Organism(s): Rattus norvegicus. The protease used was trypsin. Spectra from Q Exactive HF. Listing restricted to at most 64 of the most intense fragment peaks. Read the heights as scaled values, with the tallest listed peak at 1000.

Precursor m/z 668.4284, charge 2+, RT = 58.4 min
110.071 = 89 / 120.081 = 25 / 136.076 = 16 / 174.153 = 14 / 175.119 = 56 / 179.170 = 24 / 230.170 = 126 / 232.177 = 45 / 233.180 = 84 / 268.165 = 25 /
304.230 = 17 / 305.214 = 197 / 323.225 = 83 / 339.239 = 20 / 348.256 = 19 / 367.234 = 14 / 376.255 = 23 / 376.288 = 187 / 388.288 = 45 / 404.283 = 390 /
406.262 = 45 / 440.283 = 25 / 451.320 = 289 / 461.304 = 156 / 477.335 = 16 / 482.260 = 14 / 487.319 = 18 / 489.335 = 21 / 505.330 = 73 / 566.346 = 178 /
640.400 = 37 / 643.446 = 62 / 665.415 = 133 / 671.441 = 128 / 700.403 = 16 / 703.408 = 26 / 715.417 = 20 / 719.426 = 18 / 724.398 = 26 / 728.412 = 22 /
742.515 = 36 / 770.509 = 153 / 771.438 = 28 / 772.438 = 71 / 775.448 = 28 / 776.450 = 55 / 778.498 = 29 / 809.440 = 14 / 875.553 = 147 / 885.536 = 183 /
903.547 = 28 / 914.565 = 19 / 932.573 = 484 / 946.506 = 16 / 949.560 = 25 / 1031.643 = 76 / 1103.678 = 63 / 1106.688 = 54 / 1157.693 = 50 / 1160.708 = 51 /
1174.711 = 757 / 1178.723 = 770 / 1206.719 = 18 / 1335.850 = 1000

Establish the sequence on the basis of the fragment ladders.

The precursor ion (m/z 668.4284, charge 2+) has a neutral mass of 1334.842 Da.

Start at 19.018 (water plus a proton) and follow the y series from the C-terminus:
y1 451.320: +432.302 = K(+304.21)
y2 566.346: +115.026 = D
y3 665.415: +99.069 = V
y4 778.498: +113.083 = L/I
y5 875.553: +97.055 = P
y6 932.573: +57.020 = G
Final y -> MH+: 403.28 = V with the terminal +304.21

b fragments, read from the N-terminus, starting with one proton (1.007):
b1 404.283: +403.276 = V with the terminal +304.21
b2 461.304: +57.021 = G
b4 671.441: +210.137 = a gap that fits L/I + P (order open)
b5 770.509: +99.068 = V
b6 885.536: +115.027 = D
Beyond the last b ion, up to the whole peptide (MH+, less water): 432.30 = K(+304.21)

The peptide assignment is [+304.2071]-VGPLVDK[+304.2071], for which the calculated mass is 1334.842 Da. The ladders do not distinguish L from I.

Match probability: 99%
Ions assigned:
451.320  y1
566.346  y2
665.415  y3
778.498  y4
875.553  y5
932.573  y6
404.283  b1
461.304  b2
671.441  b4
770.509  b5
885.536  b6
914.565  y6-H2O
376.288  a1
643.446  a4
742.515  a5
1335.850  precursor
268.165  int(GPL)
367.234  int(GPLV)
305.214  cleaved tag